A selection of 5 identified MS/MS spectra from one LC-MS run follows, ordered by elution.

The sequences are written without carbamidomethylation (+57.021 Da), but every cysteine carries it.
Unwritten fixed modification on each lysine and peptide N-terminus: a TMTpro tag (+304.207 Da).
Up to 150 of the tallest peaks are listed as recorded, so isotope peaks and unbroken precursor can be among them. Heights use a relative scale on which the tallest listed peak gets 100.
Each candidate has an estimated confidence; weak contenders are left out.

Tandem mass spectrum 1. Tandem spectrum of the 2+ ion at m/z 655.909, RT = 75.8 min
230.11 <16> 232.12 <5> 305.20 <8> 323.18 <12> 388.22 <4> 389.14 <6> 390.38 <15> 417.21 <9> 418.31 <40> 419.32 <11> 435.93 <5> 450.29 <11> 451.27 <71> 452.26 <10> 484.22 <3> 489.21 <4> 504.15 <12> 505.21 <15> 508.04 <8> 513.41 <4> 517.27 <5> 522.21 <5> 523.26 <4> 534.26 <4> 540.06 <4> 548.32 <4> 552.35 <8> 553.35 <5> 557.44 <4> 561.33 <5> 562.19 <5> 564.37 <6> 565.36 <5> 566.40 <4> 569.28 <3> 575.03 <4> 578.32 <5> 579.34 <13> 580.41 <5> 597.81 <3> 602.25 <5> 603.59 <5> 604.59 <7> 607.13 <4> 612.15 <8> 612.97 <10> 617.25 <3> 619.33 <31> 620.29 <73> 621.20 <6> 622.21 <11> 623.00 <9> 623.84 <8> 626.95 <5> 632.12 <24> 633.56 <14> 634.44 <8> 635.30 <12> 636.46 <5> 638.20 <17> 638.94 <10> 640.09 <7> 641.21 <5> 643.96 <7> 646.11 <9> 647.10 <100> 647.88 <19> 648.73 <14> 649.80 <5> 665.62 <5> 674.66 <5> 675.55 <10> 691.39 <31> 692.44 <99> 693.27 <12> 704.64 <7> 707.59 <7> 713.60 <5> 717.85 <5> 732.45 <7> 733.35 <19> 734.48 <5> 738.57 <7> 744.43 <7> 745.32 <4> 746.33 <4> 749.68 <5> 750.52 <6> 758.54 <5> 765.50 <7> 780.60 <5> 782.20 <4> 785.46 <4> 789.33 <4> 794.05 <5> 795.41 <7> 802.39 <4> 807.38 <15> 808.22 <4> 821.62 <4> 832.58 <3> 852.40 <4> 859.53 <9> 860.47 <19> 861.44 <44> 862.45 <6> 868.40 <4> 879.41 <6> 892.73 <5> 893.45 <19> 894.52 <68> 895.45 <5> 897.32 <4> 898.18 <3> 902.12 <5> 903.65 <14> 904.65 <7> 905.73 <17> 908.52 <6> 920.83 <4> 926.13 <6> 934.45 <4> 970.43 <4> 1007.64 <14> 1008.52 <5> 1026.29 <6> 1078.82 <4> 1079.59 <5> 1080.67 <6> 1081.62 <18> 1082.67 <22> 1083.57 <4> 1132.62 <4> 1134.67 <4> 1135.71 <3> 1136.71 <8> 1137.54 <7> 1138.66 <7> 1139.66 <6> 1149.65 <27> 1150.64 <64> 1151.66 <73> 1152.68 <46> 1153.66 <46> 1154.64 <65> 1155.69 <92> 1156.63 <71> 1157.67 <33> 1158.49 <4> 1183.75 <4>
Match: LAGWAGK 90%
Theoretical neutral mass: 1309.8004 Da | Backbone bonds with an ion: 4 of 6 | From protein: Pterin-4-alpha-carbinolamine dehydratase (Pcbd1, A0ABK0LRS6)
Explained peaks: precursor-H2O++ (647.10) | y1+ (451.27) | b1+ (418.31) | b6+ (860.47) | y6+ (893.45) | a1+ (390.38) | y3+ (579.34) | b1+ isotope (419.32) | y1+ isotope (452.26) | y4+ (765.50) | b4+ (732.45) | y3+ isotope (580.41) | b5-H2O+ (785.46)

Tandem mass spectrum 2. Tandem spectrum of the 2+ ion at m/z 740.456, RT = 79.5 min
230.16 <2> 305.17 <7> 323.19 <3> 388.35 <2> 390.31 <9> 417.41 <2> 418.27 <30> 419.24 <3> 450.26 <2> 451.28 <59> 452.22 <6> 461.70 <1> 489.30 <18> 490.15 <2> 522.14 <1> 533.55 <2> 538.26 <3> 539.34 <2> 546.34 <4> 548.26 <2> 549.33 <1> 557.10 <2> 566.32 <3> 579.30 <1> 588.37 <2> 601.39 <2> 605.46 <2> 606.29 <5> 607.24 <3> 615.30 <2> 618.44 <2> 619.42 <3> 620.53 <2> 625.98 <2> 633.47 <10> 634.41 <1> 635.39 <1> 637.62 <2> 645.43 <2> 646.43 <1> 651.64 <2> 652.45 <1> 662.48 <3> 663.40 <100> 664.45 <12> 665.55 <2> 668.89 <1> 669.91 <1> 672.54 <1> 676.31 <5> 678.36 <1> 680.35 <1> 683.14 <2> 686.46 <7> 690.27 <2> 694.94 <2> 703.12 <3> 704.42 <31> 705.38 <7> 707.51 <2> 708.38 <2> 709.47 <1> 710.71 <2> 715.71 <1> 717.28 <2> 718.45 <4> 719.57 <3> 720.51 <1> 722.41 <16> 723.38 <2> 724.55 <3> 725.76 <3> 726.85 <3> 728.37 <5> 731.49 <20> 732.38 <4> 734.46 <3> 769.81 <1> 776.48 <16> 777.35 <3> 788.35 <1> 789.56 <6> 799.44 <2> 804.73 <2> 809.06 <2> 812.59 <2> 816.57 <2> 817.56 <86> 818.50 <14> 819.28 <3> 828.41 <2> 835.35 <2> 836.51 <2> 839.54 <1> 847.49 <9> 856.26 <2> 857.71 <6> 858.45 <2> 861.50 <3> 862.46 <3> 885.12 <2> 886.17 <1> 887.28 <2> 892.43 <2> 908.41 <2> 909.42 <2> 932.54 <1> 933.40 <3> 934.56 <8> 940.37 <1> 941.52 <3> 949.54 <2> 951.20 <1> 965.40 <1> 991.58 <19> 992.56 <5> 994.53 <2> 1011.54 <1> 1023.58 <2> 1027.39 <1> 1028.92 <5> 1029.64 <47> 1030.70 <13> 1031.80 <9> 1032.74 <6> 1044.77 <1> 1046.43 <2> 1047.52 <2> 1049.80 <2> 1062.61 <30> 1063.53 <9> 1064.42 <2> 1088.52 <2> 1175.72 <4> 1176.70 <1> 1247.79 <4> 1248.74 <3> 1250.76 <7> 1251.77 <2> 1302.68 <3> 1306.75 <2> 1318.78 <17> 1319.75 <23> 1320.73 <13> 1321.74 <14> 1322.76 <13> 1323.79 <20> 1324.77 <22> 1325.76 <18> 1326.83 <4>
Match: LAGSALPDK 99%
Theoretical neutral mass: 1478.8954 Da | Backbone bonds with an ion: 8 of 8 | From protein: Rho guanine nucleotide exchange factor 12 (Arhgef12, Q5BMA6)
Explained peaks: y3+ (663.40) | b6+ (817.56) | y1+ (451.28) | b8+ (1029.64) | b5+ (704.42) | b1+ (418.27) | y8+ (1062.61) | precursor-H2O++ (731.49) | y7+ (991.58) | b2+ (489.30) | y4+ (776.48) | b6+ isotope (818.50) | b8+ isotope (1030.70) | y3+ isotope (664.45) | b4+ (633.47) | y8+ isotope (1063.53) | y5+ (847.49) | a1+ (390.31) | y6+ (934.56) | b5+ isotope (705.38) | b5-H2O+ (686.46) | a6+ (789.56) | y1+ isotope (452.22) | y7+ isotope (992.56) | b3+ (546.34) | y4+ isotope (777.35) | y2+ (566.32) | b1+ isotope (419.24) | b4-H2O+ (615.30) | y2-H2O+ (548.26) | b2+ isotope (490.15) | b4+ isotope (634.41)

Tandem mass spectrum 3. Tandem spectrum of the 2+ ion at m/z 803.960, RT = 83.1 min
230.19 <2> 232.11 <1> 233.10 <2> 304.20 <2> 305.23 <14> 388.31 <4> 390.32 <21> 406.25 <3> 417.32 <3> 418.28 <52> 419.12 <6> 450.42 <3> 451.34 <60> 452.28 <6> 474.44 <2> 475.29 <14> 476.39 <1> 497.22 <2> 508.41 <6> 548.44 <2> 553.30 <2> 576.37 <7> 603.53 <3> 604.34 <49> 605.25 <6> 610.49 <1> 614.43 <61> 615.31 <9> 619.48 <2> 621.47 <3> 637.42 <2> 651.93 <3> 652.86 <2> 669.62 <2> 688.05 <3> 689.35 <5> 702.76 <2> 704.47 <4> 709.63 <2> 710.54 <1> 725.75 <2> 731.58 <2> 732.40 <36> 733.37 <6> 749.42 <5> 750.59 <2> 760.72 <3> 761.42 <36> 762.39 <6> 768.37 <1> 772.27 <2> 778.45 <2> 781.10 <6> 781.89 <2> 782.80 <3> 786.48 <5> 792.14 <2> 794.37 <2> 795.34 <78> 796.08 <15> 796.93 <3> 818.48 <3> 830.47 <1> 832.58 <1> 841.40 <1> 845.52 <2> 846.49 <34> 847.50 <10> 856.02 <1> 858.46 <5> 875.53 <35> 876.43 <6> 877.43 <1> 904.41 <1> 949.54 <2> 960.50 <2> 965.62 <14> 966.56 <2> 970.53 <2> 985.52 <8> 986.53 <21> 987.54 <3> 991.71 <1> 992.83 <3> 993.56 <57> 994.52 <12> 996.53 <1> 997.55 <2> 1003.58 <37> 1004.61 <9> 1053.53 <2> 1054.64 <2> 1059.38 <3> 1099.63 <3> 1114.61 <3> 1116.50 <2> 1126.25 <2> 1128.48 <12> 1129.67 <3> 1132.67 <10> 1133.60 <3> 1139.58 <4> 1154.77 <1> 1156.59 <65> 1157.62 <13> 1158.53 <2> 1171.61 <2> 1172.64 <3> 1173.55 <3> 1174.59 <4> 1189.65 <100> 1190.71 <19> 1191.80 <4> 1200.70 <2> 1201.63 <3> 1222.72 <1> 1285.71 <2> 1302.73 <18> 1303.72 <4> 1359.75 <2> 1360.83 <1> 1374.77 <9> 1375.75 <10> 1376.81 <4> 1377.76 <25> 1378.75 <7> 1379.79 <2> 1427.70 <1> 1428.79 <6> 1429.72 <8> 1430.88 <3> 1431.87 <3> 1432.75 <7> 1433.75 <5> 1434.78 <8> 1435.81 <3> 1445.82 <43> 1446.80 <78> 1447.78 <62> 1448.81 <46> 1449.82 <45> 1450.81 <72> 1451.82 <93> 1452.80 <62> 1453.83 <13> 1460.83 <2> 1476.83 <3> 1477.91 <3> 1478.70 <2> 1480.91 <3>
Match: LGEQNFYK 99%
Theoretical neutral mass: 1605.9012 Da | Backbone bonds with an ion: 7 of 7 | From protein: Collagen alpha-2(VI) chain (Col6a2, A6JKC0)
Explained peaks: y7+ (1189.65) | precursor-H2O++ (795.34) | b7+ (1156.59) | y2+ (614.43) | y1+ (451.34) | b6+ (993.56) | b1+ (418.28) | b3+ (604.34) | y5+ (1003.58) | b4+ (732.40) | y3+ (761.42) | y4+ (875.53) | b5+ (846.49) | a1+ (390.32) | y5-NH3+ (986.53) | y7+ isotope (1190.71) | a6+ (965.62) | b2+ (475.29) | b7+ isotope (1157.62) | b6+ isotope (994.52) | b5+ isotope (847.50) | y6+ (1132.67) | y2+ isotope (615.31) | y5+ isotope (1004.61) | y5-H2O+ (985.52) | a3+ (576.37) | y3+ isotope (762.39) | b3+ isotope (605.25) | y4+ isotope (876.43) | b4+ isotope (733.37) | b1+ isotope (419.12) | y1+ isotope (452.28) | y4-NH3+ (858.46) | b7-NH3+ (1139.58) | a4+ (704.47) | y7-NH3+ (1172.64) | y5-NH3+ isotope (987.54) | a5+ (818.48) | y6+ isotope (1133.60) | y6-H2O+ (1114.61) | y7-NH3+ isotope (1173.55) | y7-H2O+ (1171.61) | b2+ isotope (476.39)

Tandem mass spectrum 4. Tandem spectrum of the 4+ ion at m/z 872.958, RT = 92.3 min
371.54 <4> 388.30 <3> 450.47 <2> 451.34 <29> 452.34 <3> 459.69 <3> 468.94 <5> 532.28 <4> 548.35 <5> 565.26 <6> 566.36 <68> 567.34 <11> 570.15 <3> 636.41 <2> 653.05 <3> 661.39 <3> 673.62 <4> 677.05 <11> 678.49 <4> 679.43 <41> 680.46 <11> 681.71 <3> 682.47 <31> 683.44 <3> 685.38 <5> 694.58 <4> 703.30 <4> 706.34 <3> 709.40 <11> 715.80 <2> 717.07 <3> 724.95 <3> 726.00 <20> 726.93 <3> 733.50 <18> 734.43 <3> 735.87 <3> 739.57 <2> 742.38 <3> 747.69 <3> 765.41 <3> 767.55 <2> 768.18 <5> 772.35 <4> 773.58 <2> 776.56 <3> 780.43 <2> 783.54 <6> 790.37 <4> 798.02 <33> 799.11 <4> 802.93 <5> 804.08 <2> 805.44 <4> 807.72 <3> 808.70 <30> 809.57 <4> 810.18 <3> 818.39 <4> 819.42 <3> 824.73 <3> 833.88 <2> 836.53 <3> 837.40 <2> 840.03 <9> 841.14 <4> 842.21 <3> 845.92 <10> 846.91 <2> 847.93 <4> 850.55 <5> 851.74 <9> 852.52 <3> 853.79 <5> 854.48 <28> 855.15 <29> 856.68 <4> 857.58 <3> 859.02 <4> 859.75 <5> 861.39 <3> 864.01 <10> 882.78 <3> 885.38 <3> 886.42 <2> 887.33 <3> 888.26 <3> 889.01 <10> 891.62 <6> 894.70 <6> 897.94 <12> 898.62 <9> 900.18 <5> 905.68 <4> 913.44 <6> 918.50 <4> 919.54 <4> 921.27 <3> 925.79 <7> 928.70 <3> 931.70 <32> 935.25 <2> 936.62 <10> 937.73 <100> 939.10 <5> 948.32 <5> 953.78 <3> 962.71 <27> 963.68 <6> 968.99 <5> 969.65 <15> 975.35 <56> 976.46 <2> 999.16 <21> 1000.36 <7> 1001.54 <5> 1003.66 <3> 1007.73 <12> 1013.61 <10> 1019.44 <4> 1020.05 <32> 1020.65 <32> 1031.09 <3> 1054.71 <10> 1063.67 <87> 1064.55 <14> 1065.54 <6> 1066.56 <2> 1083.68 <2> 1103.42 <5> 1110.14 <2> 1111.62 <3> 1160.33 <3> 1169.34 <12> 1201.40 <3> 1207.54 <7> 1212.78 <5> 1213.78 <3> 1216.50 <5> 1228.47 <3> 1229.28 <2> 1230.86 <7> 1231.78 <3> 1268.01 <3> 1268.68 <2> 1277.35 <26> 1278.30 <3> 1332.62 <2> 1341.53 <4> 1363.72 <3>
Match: GDGTAVDKLELSEDSPNSEQELDK 99%
Theoretical neutral mass: 3487.7988 Da | Backbone bonds with an ion: 16 of 23
Explained peaks: b15++ (1063.67) | y2+ (566.36) | y3+ (679.43) | b10++ (798.02) | b14++ (1020.05) | y9++ (682.47) | y4+ (808.70) | y1+ (451.34) | b11++ (854.48) | b13++ (962.71) | b19++ (1277.35) | y10++ (726.00) | b9++ (733.50) | b12++ (897.94) | b17++ (1169.34) | y2+ isotope (567.34) | b8++ (677.05) | y3+ isotope (680.46) | y5+ (936.62) | b12-H2O++ (889.01) | b15-H2O++ (1054.71) | b6+ (805.44) | y4+ isotope (809.57) | b5+ (706.34) | y1+ isotope (452.34) | y9+ (1363.72)

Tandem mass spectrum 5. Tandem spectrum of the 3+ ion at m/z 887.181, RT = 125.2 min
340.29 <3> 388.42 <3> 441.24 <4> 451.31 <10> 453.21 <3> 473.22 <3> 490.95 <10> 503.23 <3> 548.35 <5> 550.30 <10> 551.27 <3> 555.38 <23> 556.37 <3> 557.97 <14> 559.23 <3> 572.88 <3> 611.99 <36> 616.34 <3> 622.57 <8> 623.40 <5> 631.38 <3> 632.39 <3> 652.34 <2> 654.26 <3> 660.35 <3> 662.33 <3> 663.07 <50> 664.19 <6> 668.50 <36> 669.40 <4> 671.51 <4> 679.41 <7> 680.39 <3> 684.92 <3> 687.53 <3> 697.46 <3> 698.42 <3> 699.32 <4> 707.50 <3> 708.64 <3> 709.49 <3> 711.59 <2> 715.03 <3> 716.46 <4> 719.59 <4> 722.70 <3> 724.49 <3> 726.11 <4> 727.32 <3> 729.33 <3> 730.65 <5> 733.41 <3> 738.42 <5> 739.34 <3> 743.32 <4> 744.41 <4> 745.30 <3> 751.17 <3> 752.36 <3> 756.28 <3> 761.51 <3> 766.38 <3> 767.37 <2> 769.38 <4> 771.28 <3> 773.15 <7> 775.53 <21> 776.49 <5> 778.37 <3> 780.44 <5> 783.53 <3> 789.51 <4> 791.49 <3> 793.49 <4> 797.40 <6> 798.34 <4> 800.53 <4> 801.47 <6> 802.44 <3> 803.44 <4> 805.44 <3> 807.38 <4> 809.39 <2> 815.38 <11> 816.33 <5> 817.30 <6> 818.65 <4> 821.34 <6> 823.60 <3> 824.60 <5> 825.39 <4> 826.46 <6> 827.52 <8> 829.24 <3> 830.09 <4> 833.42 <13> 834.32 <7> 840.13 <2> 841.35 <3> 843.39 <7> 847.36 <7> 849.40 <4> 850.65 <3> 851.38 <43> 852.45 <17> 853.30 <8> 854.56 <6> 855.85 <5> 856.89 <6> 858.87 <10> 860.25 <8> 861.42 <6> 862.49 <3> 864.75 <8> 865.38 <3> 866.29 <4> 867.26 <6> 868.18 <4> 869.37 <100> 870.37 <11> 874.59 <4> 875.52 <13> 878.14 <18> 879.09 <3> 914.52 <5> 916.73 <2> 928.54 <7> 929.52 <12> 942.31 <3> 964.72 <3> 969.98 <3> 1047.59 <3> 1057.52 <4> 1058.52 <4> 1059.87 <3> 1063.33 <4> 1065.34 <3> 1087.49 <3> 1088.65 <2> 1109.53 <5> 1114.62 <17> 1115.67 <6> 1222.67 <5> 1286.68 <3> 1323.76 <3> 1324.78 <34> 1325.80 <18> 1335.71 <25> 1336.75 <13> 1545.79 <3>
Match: M(ox)NLSDVELIPLPLEPQVK 90%
Theoretical neutral mass: 2658.5163 Da | Backbone bonds with an ion: 10 of 17 | From protein: Phosphatidylinositol 3-kinase catalytic subunit type 3 (Pik3c3, O88763)
Explained peaks: b13-H2O++ (869.37) | y9++ (663.07) | b9++ (668.50) | b8++ (611.99) | y9+ (1324.78) | b9+ (1335.71) | b7++ (555.38) | y4+ (775.53) | y9+ isotope (1325.80) | y7+ (1114.62) | y7++ (557.97) | b9+ isotope (1336.75) | b6++ (490.95) | y1+ (451.31) | y2+ (550.30) | b3+ (679.41) | y7+ isotope (1115.67) | b7+ (1109.53) | y4+ isotope (776.49) | b8+ (1222.67) | b11+ (1545.79) | b3+ isotope (680.39) | y2+ isotope (551.27) | b4+ (766.38)

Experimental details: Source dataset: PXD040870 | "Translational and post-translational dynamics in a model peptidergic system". The sample comes from Rattus norvegicus. Tissue lysed, trypsin digested, TMTpro 16-plex labelled and pooled; high pH reversed-phase fractionation (20 fractions) or TiO2/FeNTA phosphopeptide enrichment; nano-LC Orbitrap Fusion Lumos, SPS-MS3. Recorded for this sample: strain: Sprague Dawley; material: supraoptic nucleus (neuronal cell bodies); group: treatments mixed within TMT plex: control and 48 h water deprivation; fraction: 13. Digestion protease: trypsin. Fragmentation by CID; spectra measured on Orbitrap Fusion Lumos. MS2 resolution: low (0.5 m/z tolerance).